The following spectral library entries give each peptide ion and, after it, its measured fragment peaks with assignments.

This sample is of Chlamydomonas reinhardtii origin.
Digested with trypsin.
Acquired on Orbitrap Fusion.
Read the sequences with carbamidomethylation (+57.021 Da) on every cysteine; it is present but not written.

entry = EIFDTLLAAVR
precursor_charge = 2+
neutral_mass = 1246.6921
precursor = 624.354
|mz|intensity|annotation|
|-----|-----|-----|
|95.0858|4||
|97.0651|18||
|99.0441|14||
|101.0600|3||
|101.0709|3||
|102.0551|4|a1|
|109.0649|3||
|111.0443|3||
|111.0804|3||
|113.0598|10||
|115.0753|5||
|117.0665|3||
|120.0808|63|immonium F|
|123.0803|20||
|125.0599|2||
|127.0760|3||
|129.0659|9||
|136.0755|2||
|137.0958|4||
|141.0903|3||
|146.7690|2||
|169.0857|8||
|170.1172|3||
|175.1192|21|y1|
|197.1285|17||
|215.1386|100|a2|
|217.0814|8|internal-DT|
|225.1227|9|b2-H2O|
|233.1285|4||
|235.1079|3|internal-FD-CO|
|243.1331|17|b2|
|261.1231|3||
|263.1027|15|internal-FD|
|274.1881|4|y2|
|312.1552|3|internal-DTL-H2O|
|330.1646|4|internal-DTL|
|345.2238|13|y3|
|346.1388|11|internal-FDT-H2O|
|364.1513|17|internal-FDT|
|372.1923|4|b3-H2O|
|416.2614|34|y4|
|512.3145|3|y5-NH3|
|529.3440|57|y5|
|529.4186|3||
|570.2529|9||
|588.2625|4|b5-H2O|
|642.4286|34|y6|
|743.4767|50|y7|
|744.4700|8||
|840.4903|13|y8-H2O|
|858.5034|54|y8|
|1005.5713|79|y9|
Posterior probability: 0.99

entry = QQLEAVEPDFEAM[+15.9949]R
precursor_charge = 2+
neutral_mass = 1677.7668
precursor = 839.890
|mz|intensity|annotation|
|-----|-----|-----|
|128.0815|7||
|129.0656|20||
|146.0920|25||
|169.0978|7||
|171.1123|5|internal-AV|
|175.1186|7|y1|
|211.1180|10||
|226.1180|21||
|239.1127|52|b2-H2O|
|240.0975|54|b2-NH3|
|240.1344|9||
|243.1338|36|internal-LE|
|256.1748|6||
|257.1238|48|b2|
|259.0930|6||
|297.1560|10||
|314.1713|36|internal-LEA|
|321.1264|6||
|325.1867|11||
|329.1918|6|y3-CH4SO|
|352.1960|17|b3-H2O|
|353.1807|62|b3-NH3|
|370.2064|17|b3|
|425.2091|7||
|453.2448|9||
|454.2315|6||
|459.2469|9||
|464.2174|6||
|481.2404|29|b4-H2O|
|482.2239|50|b4-NH3|
|494.7652|18||
|501.2616|6||
|510.2620|6||
|530.2805|20||
|535.2468|6||
|552.2783|19|b5-H2O|
|553.2630|29|b5-NH3|
|605.3038|35|y5-CH4SO|
|651.3457|6|b6-H2O|
|669.3031|30|y5|
|749.3907|23||
|780.3913|7|b7-H2O|
|790.3618|6||
|798.8904|37||
|817.3828|100|y7-CH4SO|
|830.8861|20|parent-H2O^2|
|881.3792|90|y7|
|928.4106|7||
|946.4282|64|y8-CH4SO|
|992.4403|11||
|1010.4227|50|y8|
|1045.4861|41|y9-CH4SO|
|1109.4966|41|y9|
|1116.5277|65|y10-CH4SO|
|1121.5746|7||
|1180.5271|43|y10|
|1245.5692|41|y11-CH4SO|
|1249.6510|10||
|1309.5757|26|y11|
|1358.6643|42|y12-CH4SO|
|1422.6597|25|y12|
Posterior probability: 0.99